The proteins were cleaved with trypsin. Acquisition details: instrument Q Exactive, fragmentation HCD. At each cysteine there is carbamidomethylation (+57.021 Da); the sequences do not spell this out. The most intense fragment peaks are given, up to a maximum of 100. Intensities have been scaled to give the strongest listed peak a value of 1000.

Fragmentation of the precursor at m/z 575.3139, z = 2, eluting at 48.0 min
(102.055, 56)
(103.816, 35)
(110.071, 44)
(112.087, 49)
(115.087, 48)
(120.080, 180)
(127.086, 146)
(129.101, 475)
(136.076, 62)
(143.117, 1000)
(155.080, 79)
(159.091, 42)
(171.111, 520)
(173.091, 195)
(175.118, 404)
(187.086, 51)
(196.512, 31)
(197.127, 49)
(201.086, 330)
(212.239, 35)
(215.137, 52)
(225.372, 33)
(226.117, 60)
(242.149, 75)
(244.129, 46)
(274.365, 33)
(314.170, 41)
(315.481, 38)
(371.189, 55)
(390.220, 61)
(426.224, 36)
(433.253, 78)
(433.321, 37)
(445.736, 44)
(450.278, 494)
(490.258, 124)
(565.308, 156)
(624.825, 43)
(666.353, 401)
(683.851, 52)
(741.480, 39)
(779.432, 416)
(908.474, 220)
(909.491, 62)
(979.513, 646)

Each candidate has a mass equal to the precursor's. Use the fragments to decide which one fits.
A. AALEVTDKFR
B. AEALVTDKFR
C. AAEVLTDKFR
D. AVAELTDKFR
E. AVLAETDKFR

The peptide is AVAELTDKFR (D). Matched b and y ions: 4 for A, 5 for B, 7 for C, 12 for D and 7 for E.

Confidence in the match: very strong
Peak labels: imm. E at 102.06, imm. R-NH3 at 112.09, imm. F at 120.08, a2 at 143.12, b2 at 171.11, int AE-CO at 173.09, y1 at 175.12, int LT-H2O at 197.13, int AE at 201.09, int LT at 215.14, b3 at 242.15, int DK at 244.13, int AEL at 314.17, b4 at 371.19, y6++ at 390.22, y3-NH3 at 433.25, y7-H2O++ at 445.74, y3 at 450.28, y8++ at 490.26, y4 at 565.31, y5 at 666.35, y6 at 779.43, y7 at 908.47, y8 at 979.51